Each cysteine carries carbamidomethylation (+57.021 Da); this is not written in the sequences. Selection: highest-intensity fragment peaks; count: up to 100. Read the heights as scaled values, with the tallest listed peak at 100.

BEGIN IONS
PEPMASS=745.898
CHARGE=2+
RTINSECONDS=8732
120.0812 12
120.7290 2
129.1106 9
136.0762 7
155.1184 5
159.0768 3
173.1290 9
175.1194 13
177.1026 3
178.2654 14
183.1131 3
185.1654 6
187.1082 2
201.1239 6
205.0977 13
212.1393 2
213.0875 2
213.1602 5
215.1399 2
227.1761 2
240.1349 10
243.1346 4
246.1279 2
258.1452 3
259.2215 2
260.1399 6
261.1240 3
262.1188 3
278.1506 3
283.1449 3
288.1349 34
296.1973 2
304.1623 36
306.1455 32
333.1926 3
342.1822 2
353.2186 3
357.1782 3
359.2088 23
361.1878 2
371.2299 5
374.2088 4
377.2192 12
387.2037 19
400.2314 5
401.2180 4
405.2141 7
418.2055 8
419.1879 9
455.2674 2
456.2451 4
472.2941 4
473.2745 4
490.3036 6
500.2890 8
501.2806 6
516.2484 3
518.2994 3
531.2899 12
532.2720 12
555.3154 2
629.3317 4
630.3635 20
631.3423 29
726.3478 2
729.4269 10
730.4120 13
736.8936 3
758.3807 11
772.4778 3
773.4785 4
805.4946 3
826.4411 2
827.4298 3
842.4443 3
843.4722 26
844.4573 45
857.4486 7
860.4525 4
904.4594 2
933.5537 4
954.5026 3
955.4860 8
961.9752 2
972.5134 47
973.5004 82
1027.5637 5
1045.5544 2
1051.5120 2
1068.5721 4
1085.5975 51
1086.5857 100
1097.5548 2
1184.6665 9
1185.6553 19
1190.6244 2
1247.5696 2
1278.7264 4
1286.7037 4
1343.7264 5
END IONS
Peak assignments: y1 at 175.12, y2 at 304.16, y3 at 419.19, y4 at 532.27, y5 at 631.34, y6 at 730.41, y7 at 844.46, y8 at 973.50, y9 at 1086.59, y10 at 1185.66, y11 at 1286.70, y12 at 1343.73, b2 at 205.10, b3 at 306.15, b4 at 405.21, b5 at 518.30, b8 at 860.45, y7-H2O at 826.44, y7-NH3 at 827.43, y8-H2O at 955.49, y9-H2O at 1068.57, b3-H2O at 288.13, b4-H2O at 387.20, b5-H2O at 500.29, b6-H2O at 629.33, b8-H2O at 842.44, a2 at 177.10, a3 at 278.15, a4 at 377.22, a5 at 490.30, prec-H2O++ at 736.89, GT internal at 159.08, TV-CO internal at 173.13, TV-H2O internal at 183.11, VL-CO internal at 185.17, TV internal at 201.12, VL internal at 213.16, LE-CO internal at 215.14, GTV-H2O internal at 240.13, LE internal at 243.13, GTV internal at 258.15, LEN internal at 357.18, GTVL internal at 371.23, VLEN internal at 456.25, Imm-F at 120.08
Match: FGTVLENVVLN[Deamidated]ER, probability 98%
Modifications: deamidation on N11
Molecular formula: C66H107N17O22
Calculated mass: 1489.7777 Da
Explained intensity: 62%
Backbone bonds with an ion: 12 of 12
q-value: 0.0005
Protein: Phosphoenolpyruvate carboxykinase (ATP) (pckA, Q2KE66)
Protein positions: 295-307
Protein's organism: Rhizobium etli
Neutral mass: 1489.781 Da

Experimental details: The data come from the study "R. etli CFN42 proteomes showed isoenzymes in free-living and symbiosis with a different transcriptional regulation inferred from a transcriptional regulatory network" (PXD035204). Biological source: Rhizobium etli CFN 42. Sample details: strain: CFN42; material: free-living cells; setting: free-living culture; time: 6 h growth; medium: minimal medium with ammonium chloride and succinate. Peptides were generated by digestion with trypsin. Peptides were fragmented with HCD and the spectra were recorded on LTQ.